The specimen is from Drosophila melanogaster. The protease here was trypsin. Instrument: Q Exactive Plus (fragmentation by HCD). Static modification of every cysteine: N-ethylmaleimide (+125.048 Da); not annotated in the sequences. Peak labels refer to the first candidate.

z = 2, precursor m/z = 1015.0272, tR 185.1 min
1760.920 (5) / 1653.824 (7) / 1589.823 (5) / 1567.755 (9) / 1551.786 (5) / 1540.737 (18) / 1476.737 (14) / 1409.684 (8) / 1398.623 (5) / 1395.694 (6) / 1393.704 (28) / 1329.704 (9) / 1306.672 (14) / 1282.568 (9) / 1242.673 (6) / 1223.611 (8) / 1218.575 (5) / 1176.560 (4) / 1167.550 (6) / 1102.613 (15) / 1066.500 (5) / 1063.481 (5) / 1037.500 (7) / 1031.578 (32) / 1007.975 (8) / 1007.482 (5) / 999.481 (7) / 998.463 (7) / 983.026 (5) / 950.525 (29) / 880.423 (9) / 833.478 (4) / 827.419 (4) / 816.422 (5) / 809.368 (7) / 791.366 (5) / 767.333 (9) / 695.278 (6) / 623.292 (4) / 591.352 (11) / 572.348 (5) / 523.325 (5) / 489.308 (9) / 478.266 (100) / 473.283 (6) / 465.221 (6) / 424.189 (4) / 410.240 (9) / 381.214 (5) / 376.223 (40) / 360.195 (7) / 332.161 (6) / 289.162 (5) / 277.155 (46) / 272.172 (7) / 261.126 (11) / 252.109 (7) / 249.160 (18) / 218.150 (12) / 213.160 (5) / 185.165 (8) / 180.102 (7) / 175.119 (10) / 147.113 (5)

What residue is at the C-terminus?
K, lysine.

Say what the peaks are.
y1 +K	147.113
y2 +A	218.150
y3 +Y	381.214
y4 +P	478.266
y5 +L	591.352
y7 +EL	833.478
y9 +PT	1031.578
y10 +A	1102.613
y12 +GM[Oxidation]	1306.672
y13 +S	1393.704
y14 +M[Oxidation]	1540.737
y15 +I	1653.824
y15++	827.419
b2 +YL	277.155
b3 +V	376.223
b4 +I	489.308
b9	998.463
b14	1551.786
y12-CH4SO	1242.673
y13-CH4SO	1329.704
y14-CH4SO	1476.737
y15-CH4SO	1589.823
b5-CH4SO	572.348
a2	249.160
prec-CH4SO++	983.026
internal LV-CO	185.165
internal LV	213.160
internal IM[Oxidation]	261.126
internal PYA	332.161
internal VIM[Oxidation]	360.195
internal LVIM[Oxidation]	473.283

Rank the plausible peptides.
YLVIM[Oxidation]SGM[Oxidation]APTELLPYAK
ID confidence: very high, 99%

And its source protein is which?
Protein furry (fry, Q9VT28), residues 1771 to 1788.

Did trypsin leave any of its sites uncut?
It has none.